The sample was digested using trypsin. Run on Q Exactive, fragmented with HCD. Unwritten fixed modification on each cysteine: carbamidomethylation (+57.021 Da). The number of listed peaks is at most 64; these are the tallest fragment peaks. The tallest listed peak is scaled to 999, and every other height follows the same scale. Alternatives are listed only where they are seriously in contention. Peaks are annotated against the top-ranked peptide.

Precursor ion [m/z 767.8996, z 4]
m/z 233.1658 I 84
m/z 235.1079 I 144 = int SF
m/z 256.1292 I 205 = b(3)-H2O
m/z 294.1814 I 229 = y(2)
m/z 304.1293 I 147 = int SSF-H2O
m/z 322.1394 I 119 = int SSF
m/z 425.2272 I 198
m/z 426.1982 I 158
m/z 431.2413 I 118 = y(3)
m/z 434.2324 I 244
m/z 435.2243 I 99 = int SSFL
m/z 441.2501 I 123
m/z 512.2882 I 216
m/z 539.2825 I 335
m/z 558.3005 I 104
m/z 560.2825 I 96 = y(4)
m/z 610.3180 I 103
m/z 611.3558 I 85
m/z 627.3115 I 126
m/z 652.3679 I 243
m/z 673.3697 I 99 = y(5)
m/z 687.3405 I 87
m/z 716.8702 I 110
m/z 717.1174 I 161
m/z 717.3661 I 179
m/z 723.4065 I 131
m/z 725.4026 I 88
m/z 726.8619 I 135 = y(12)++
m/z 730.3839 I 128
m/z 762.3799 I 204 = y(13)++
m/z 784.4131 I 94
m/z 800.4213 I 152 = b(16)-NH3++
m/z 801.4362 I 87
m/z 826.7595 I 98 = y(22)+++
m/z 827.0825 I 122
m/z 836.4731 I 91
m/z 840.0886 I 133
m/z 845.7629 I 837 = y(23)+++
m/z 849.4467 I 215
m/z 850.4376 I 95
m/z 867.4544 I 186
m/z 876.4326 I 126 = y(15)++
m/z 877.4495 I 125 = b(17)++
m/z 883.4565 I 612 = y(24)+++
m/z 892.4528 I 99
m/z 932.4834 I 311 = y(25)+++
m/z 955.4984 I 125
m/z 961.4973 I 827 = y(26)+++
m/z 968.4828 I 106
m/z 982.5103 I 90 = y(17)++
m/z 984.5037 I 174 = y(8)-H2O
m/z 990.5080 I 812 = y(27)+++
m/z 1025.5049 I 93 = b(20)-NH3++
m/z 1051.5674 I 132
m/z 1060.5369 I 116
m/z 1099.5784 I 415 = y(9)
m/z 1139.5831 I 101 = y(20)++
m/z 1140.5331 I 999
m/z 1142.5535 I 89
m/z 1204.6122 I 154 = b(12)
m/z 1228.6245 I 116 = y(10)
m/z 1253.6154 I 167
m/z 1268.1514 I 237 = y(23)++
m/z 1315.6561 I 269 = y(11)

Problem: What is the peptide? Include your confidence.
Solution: VSSFLGAEADKVLVEAHSEPSELLEHFK
P(correct): 0.99

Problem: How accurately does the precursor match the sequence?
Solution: Against the calculated m/z of 767.8948, the error is +6.2 ppm.

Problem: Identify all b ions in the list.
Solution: b12 and b17.

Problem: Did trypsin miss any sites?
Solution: The peptide has 1, after K11.

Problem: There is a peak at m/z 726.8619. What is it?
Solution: That peak, m/z 726.8619, is y(12)++: the last 12 residues (HSEPSELLEHFK), charge 2+.